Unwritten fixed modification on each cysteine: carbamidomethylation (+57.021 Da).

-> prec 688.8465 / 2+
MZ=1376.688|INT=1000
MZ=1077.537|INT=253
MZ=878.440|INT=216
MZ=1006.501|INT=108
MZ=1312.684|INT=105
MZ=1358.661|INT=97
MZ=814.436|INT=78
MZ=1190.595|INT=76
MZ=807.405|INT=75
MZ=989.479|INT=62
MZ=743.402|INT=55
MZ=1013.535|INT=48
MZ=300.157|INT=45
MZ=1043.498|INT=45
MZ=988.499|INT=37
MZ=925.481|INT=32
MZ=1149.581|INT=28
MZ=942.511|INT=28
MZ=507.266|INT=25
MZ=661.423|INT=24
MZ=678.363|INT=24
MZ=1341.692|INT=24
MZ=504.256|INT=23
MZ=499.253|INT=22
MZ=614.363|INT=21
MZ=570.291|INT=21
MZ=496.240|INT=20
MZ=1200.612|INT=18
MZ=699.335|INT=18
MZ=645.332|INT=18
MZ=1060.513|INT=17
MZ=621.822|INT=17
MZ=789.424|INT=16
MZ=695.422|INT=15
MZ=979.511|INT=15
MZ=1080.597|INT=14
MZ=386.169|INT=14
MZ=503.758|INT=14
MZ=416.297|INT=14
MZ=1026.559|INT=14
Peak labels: 416.297 is y3; 678.363 is y5; 807.405 is y6; 878.440 is y7; 1006.501 is y8; 503.758 is y8^2; 1077.537 is y9; 300.157 is b3; 499.253 is b5; 570.291 is b6; 699.335 is b7; 614.363 is y5-CH4SO; 988.499 is y8-H2O; 989.479 is y8-NH3; 1013.535 is y9-CH4SO; 1060.513 is y9-NH3; 1376.688 is p
Putative peptide: DAIAQAEM(ox)DLKR, probability 0.99
PTMs: oxidation on M8
Chemical formula: C56H97N17O21S
Calculated mass: 1375.6766 Da
Mass error: +1.4 ppm
Intensity explained: 71%
Cleavages seen: 6 of 11
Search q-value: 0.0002
Protein's organism: Mus musculus
Neutral mass: 1375.678 Da
Residues whose order the peaks leave open: D1-I3, M8-D9, L10-R12

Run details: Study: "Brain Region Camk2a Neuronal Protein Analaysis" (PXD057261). Organism(s): Mus musculus. Recorded for this sample: extract: BONCAT-labelled protein enrichment (DBCO beads). Proteins were cut into peptides with trypsin. The data come from timsTOF Pro.